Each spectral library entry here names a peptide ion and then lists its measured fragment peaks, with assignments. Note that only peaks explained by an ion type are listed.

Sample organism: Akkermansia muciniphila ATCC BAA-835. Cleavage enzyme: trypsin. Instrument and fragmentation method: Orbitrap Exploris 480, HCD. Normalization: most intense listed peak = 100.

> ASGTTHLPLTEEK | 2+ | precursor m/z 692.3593
102.0553=5 [imm(E)]
110.0713=24 [imm(H)]
129.1022=40 [y1-H2O]
130.0865=11 [y1-NH3]
131.0818=6 [a2]
147.1129=22 [y1]
159.0770=7 [b2]
198.0878=5 [b3-H2O]
239.1145=4 [int TH]
251.1505=5 [int HL]
258.1444=21 [y2-H2O]
276.1552=23 [y2]
299.1355=4 [b4-H2O]
317.1454=4 [b4]
387.1890=11 [y3-H2O]
400.1828=8 [b5-H2O]
405.1979=8 [y3]
441.2368=4 [int PLTE]
483.7673=11 [y8^2+]
506.2445=15 [y4]
527.2566=13 [a6]
534.2903=10 [y9^2+]
537.2402=11 [b6-H2O]
555.2512=28 [b6]
570.2756=6 [int PLTEE]
584.8096=4 [y10^2+]
613.3245=20 [y11^2+]
619.3287=6 [y5]
640.3406=19 [a7]
650.3279=13 [b7-H2O]
656.8386=21 [y12^2+]
668.3362=62 [b7]
683.3580=37 [prec-H2O^2+]
698.3744=9 [y6-H2O]
716.3836=100 [y6]
829.4677=37 [y7]
878.4627=8 [b9]
961.5150=5 [b10-H2O]
966.5267=25 [y8]
979.5227=5 [b10]
1067.5710=15 [y9]
1090.5581=6 [b11-H2O]
1108.5648=16 [b11]
1237.6178=10 [b12]
Probability correct: 99%

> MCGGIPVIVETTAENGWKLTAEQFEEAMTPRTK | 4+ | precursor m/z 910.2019
101.0711=13 [imm(Q)]
104.0530=35 [imm(M)]
120.0808=38 [imm(F)]
129.1021=43 [y1-H2O]
235.0564=15 [b2]
310.2126=58 [int IPV]
331.1430=41 [int CGGI]
349.0997=85 [b4]
409.2818=22 [int PVIV]
434.1892=100 [a5]
462.1848=34 [b5]
501.3149=26 [y4]
538.3250=19 [int PVIVE]
602.3668=20 [y5]
733.4034=23 [y6]
804.4446=24 [y7]
933.4780=20 [y8]
940.5017=15 [y16^2+]
956.4707=17 [y25^3+]
994.1844=19 [y26^3+]
1059.5420=74 [y28^3+]
1062.5331=32 [y9]
1183.5900=17 [y20^2+]
1209.6125=18 [y10]
1219.1044=16 [y21^2+]
1219.5985=31 [y21^2+ isotope]
1269.6339=22 [y22^2+]
1320.1675=34 [y23^2+]
1320.6501=46 [y11-NH3]
1384.6719=39 [y24^2+]
1434.2065=37 [y25^2+]
1490.7544=22 [y26^2+]
Probability correct: 99%

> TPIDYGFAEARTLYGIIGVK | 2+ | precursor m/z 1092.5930
120.0808=29 [imm(F)]
129.1021=62 [y1-H2O]
130.0861=14 [y1-NH3]
136.0752=27 [imm(Y)]
147.1129=39 [y1]
171.1132=26 [a2]
199.1077=20 [b2]
246.1815=18 [y2]
303.2061=72 [y3]
312.1919=13 [b3]
326.1702=19 [int PID]
416.2869=62 [y4]
427.2181=47 [b4]
562.2867=13 [a5]
586.3927=28 [y6]
590.2789=19 [b5]
819.4009=15 [b15-H2O^2+]
828.4047=42 [b15^2+]
870.9572=24 [y16-NH3^2+]
879.4853=100 [y16^2+]
884.9564=32 [b16^2+]
936.9918=21 [y17^2+]
941.4880=15 [b17^2+]
970.0090=30 [b18^2+]
993.5396=15 [y18^2+]
1019.5389=22 [b19^2+]
1042.0669=33 [y19^2+]
1083.5878=59 [prec-H2O^2+]
1190.7273=19 [y11]
1319.7666=15 [y12]
1390.8099=26 [y13]
1435.7321=14 [b13]
1598.7981=18 [b14]
1768.8821=25 [b16]
1881.9735=18 [b17]
Probability correct: 99%

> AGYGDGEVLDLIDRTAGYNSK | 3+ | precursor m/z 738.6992
101.0712=4 [a2]
129.0657=5 [b2]
129.1021=18 [y1-H2O]
130.0861=3 [y1-NH3]
136.0756=100 [imm(Y)]
147.1126=5 [y1]
187.0711=3 [int GE]
193.0972=15 [int GY-CO]
221.0923=7 [int GY]
234.1451=8 [y2]
278.1132=3 [int YN]
286.1388=3 [int GEV]
292.1293=5 [b3]
302.0983=3 [int DGE]
336.1190=5 [int YGD]
348.1875=6 [y3]
359.1179=3 [int GDGE]
464.1763=3 [b5]
511.2494=3 [y4]
562.7915=3 [y10^2+]
568.2723=6 [y5]
619.3297=10 [y11^2+]
639.3142=3 [y6]
676.8438=10 [y12^2+]
732.6909=6 [prec-H2O^3+]
733.3833=27 [y13^2+]
782.9206=27 [y14^2+]
847.4456=9 [y15^2+]
867.4418=3 [y16-NH3^2+]
875.9550=33 [y16^2+]
896.4598=7 [y8]
933.4684=22 [y17^2+]
952.9783=7 [y18-H2O^2+]
961.9772=68 [y18^2+]
1011.4865=7 [y9]
1043.5177=7 [y19^2+]
1072.0253=5 [y20^2+]
1072.5103=4 [b11-H2O]
1124.5721=5 [y10]
1237.6520=6 [y11]
1352.6844=8 [y12]
1465.7655=6 [y13]
Probability correct: 99%